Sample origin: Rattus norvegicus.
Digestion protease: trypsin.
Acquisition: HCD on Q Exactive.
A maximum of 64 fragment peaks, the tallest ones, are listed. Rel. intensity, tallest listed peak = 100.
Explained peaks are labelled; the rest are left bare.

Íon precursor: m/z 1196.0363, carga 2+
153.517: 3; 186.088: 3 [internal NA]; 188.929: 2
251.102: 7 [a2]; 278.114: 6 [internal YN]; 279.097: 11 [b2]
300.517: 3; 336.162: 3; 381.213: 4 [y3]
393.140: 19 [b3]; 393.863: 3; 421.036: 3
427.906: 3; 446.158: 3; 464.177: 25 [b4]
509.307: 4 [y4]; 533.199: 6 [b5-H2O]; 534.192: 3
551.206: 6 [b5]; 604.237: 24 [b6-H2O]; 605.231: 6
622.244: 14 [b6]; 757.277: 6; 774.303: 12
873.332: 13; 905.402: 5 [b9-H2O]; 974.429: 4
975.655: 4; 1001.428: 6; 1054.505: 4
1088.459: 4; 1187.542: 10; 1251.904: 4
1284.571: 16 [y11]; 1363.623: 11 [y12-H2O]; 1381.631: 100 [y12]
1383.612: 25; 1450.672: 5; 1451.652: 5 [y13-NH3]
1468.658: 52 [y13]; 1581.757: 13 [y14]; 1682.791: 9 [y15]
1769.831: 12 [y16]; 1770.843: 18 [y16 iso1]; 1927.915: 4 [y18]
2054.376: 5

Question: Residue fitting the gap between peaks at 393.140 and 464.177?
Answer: Spacing 71.037 -> alanine (A), residue mass 71.037.

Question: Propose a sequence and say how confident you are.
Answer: DYNASASTISPPSSMEEDKFSK (99%)